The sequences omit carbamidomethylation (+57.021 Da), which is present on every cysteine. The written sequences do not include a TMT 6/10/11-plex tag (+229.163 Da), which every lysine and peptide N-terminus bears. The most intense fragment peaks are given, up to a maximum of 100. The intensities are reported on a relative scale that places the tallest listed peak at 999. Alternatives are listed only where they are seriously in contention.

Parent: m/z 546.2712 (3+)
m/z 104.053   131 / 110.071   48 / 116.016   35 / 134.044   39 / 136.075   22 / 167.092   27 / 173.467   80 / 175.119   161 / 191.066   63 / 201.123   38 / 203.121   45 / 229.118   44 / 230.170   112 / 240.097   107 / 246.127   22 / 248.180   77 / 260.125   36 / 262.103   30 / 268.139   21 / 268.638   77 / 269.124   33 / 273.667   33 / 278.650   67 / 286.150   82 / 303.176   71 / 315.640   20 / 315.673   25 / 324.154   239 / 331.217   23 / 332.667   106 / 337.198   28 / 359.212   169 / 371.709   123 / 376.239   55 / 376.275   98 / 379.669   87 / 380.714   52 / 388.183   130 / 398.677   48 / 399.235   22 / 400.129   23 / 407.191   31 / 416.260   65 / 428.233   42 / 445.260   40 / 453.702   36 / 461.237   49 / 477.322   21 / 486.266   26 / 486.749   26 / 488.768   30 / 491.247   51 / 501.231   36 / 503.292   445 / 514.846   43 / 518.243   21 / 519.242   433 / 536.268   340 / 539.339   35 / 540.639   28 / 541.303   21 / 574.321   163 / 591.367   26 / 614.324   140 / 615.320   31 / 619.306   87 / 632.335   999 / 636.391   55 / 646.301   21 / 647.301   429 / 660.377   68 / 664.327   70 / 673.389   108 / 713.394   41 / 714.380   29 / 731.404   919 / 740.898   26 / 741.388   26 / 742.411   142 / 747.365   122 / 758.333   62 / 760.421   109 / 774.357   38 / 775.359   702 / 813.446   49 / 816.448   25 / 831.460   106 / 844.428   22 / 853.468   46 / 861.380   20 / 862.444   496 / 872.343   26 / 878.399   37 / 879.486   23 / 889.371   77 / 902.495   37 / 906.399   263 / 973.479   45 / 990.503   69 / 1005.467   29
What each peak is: y1 +R at 175.12, y2 +Q at 303.18, y3 +L at 416.26, y4 +S at 503.29, y5 +E at 632.34, y6 +V at 731.40, y7 +M at 862.44, y8 +Q at 990.50, b1 +E at 359.21, b2 +C at 519.24, b3 +Q at 647.30, b4 +Q at 775.36, b5 +M at 906.40, b6 +V at 1005.47, y2-NH3 at 286.15, y3-NH3 at 399.24, y4-NH3 at 486.27, y5-H2O at 614.32, y6-H2O at 713.39, y6-NH3 at 714.38, y7-H2O at 844.43, y8-NH3 at 973.48, y8-H2O^2 at 486.75, b2-H2O at 501.23, b4-NH3 at 758.33, b5-NH3 at 889.37, a1 at 331.22, a2 at 491.25, a3 at 619.31, a4 at 747.37, a5 at 878.40, internal SL at 201.12, internal VE at 229.12, immonium M at 104.05, whole tag at 230.17
Candidate: ECQQMVESLQR
Posterior probability: 99%
PTMs: only the fixed ones; Explained intensity: 63%; Bond coverage: 10 of 10; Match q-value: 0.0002; From protein: Vacuolar protein sorting-associated protein 1 (CTHT_0061810, G0SFF0)

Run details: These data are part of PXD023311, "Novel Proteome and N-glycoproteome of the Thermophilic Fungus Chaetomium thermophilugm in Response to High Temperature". Sample source (organism): Thermochaetoides thermophila. The sample: strain: CGMCC 3.17990; material: mycelium; medium: CCM medium; time: 3 days growth; temperature: 30, 50 and 55 °C mixed in one TMT set; fraction: 10. The protease used was trypsin. Spectra were acquired by HCD fragmentation; the instrument was Q Exactive Plus.